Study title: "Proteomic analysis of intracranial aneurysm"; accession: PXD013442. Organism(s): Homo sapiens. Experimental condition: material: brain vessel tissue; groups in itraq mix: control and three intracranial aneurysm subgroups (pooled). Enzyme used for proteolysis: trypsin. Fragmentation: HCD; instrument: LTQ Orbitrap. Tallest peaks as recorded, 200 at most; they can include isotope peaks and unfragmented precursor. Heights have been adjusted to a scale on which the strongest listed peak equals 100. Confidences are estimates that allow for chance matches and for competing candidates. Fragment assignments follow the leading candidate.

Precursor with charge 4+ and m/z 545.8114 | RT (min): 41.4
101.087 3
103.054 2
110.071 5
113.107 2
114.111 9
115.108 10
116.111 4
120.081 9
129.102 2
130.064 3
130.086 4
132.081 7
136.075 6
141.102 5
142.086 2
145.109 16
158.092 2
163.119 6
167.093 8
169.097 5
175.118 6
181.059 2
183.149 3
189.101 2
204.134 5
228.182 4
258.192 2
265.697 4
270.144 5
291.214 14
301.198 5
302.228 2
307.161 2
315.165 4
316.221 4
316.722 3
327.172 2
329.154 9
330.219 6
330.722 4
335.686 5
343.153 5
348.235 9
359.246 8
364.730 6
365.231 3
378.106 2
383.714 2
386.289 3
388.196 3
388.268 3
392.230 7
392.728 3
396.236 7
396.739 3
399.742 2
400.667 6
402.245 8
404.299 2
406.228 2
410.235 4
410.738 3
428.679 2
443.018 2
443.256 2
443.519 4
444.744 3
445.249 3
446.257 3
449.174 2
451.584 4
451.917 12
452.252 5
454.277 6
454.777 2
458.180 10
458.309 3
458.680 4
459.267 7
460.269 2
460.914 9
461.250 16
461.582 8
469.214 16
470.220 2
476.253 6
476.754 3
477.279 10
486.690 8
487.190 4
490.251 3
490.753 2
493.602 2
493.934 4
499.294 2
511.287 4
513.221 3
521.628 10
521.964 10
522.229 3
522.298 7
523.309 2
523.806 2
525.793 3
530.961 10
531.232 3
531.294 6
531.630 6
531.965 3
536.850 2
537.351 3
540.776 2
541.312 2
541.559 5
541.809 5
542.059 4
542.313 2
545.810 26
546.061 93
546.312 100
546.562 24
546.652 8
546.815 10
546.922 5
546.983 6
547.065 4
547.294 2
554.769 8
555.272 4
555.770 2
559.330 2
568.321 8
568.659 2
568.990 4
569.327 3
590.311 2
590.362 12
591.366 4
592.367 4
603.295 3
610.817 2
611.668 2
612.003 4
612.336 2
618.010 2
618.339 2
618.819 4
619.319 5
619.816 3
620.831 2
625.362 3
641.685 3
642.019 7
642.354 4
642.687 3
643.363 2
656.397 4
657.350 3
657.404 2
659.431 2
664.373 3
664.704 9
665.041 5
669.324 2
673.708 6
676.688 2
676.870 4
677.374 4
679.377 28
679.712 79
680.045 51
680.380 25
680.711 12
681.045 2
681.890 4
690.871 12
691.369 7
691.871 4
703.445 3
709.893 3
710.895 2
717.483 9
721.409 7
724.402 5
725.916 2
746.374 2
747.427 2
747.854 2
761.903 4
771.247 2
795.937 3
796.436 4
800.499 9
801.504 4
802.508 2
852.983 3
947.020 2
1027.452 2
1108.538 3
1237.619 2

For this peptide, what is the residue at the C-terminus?
That is lysine (K).

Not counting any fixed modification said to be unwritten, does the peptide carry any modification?
Yes, modified as follows: an iTRAQ 4-plex tag on the N-terminus, an iTRAQ 4-plex tag on K2, carbamidomethylation on C4, carbamidomethylation on C5, an iTRAQ 4-plex tag on K7, carbamidomethylation on E11 and an iTRAQ 4-plex tag on K12.

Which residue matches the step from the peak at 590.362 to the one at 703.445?
A residue mass of 113.084, that of leucine or isoleucine (L/I), matches the observed gap of 113.083.

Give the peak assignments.
291.214 y1, 477.279 y2, 590.362 y3, 703.445 y4, 800.499 y5, 536.850 y6++, 641.685 y11+++, 258.192 b1, 265.697 b2++, 659.431 b3, 330.219 b3++, 410.235 b4++, 490.251 b5++, 1108.538 b6, 554.769 b6++, 690.871 b7++, 460.914 b7+++, 795.937 b9++, 530.961 b9+++, 459.267 y2-H2O, 541.312 prec-H2O++++, 541.559 prec-NH3++++, 545.810 prec++++, 145.109 cleaved tag, 114.111 tag reporter, 115.108 tag reporter, 116.111 tag reporter, 330.722 b3++ isotope, 410.738 b4++ isotope, 460.269 y2-H2O isotope, 490.753 b5++ isotope, 531.294 b9+++ isotope, 531.630 b9+++ 2nd isotope, 531.965 b9+++ 3rd isotope, 541.809 prec-NH3++++ isotope, 542.059 prec-NH3++++ 2nd isotope, 542.313 prec-NH3++++ 3rd isotope, 555.272 b6++ isotope, 555.770 b6++ 2nd isotope, 591.366 y3 isotope, 691.369 b7++ isotope, 691.871 b7++ 2nd isotope, 796.436 b9++ isotope, 801.504 y5 isotope, 802.508 y5 2nd isotope

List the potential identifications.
{"[iTRAQ4plex]-LK[iTRAQ4plex]EC[Carbamidomethyl]C[Carbamidomethyl]EK[iTRAQ4plex]PLLE[Carbamidomethyl]K[iTRAQ4plex]": "90%"}

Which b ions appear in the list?
b1, b2, b3, b4, b5, b6, b7 and b9.

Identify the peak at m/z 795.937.
m/z 795.937 represents b9++, namely the first 9 residues (LKECCEKPL), charge 2+.

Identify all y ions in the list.
y1, y2, y3, y4, y5, y6 and y11.

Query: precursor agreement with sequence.
By calculation the m/z is 545.8121, which means an error of -1.2 ppm.